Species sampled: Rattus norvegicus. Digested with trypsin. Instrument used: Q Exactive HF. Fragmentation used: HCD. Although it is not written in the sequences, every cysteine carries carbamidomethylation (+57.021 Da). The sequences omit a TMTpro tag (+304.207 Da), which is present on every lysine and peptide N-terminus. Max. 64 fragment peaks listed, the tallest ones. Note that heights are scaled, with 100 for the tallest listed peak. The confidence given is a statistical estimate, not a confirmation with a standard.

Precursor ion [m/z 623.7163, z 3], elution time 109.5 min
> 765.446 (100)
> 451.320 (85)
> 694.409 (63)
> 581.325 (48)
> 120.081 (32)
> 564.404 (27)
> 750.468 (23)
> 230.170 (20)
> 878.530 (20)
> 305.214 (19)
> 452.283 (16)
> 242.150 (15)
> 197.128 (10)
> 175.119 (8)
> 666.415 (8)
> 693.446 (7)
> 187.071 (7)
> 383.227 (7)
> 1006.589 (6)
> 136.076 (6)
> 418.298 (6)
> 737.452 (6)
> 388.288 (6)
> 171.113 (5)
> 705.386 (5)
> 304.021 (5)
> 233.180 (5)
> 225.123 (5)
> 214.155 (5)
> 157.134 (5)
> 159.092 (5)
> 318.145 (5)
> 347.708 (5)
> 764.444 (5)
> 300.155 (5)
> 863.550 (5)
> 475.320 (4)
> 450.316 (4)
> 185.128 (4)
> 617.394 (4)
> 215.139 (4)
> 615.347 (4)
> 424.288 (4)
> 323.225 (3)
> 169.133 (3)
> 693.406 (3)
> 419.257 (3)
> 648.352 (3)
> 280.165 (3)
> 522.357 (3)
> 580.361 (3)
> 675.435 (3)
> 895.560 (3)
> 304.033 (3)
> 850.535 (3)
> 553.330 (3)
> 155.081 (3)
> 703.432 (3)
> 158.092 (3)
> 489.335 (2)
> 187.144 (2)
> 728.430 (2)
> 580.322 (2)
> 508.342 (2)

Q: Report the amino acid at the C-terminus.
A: That is lysine (K).

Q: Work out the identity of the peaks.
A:
ion	m/z
F immonium	120.081
internal-LA-CO	157.134
internal-LG	171.113
internal-LA	185.128
internal-GE	187.071
internal-LQ-CO	214.155
internal-LQ	242.150
internal-LGE	300.155
cleaved tag	305.214
a1	424.288
y1	451.320
b1	452.283
a2	553.330
y2	564.404
b2	581.325
a3	666.415
y3-H2O	675.435
y3	693.446
b3	694.409
a4	737.452
y4	750.468
b4	765.446
a5	850.535
y5	863.550
b5	878.530
b6	1006.589

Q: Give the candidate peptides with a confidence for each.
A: FELALQLGELK
Probability: 0.99
Other candidates: none

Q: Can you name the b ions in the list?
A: b1, b2, b3, b4, b5 and b6.